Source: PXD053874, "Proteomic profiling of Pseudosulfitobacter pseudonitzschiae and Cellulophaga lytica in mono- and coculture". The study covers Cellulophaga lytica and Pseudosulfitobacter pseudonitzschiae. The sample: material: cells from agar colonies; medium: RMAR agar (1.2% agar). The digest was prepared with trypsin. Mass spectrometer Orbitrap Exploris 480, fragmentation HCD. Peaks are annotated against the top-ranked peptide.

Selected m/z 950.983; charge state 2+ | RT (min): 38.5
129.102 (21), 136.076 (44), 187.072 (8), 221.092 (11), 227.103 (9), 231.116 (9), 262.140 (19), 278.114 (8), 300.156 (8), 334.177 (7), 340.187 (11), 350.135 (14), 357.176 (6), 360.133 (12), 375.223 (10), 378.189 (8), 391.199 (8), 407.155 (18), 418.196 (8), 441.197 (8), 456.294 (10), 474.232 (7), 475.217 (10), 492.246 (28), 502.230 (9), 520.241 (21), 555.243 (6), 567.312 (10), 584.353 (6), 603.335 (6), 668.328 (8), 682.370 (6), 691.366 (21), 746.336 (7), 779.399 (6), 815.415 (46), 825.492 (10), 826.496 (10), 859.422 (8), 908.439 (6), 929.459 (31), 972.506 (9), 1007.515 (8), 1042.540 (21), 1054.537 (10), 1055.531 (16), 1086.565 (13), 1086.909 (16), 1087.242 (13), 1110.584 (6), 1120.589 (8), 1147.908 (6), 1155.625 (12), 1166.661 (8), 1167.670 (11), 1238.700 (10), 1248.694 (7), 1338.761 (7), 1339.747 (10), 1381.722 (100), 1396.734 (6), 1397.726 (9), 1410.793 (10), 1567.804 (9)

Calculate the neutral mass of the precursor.
Evaluating 2 × (m/z − 1.00728) gives 1899.951 Da.

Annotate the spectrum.
y2: 262.14
y3: 375.22
y5: 603.34
y7: 815.42
y8: 929.46
y9: 1042.54
y10: 1155.63
y12: 1381.72
y12^2+: 691.37
b3: 334.18
b4: 391.20
b5: 520.24
b7: 746.34
b8: 859.42
b9: 972.51
b5-H2O: 502.23
a5: 492.25
internal GE: 187.07
internal GY: 221.09
internal EP: 227.10
internal GYG: 278.11
internal PEL: 340.19
internal YGE: 350.14
internal GYGE: 407.16
internal PDEV: 441.20
internal PELLN: 567.31
immonium Y: 136.08

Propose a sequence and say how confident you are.
LGYGEPELLNPDEVLKD
Confidence: 99%

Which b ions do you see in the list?
b3, b4, b5, b7, b8 and b9.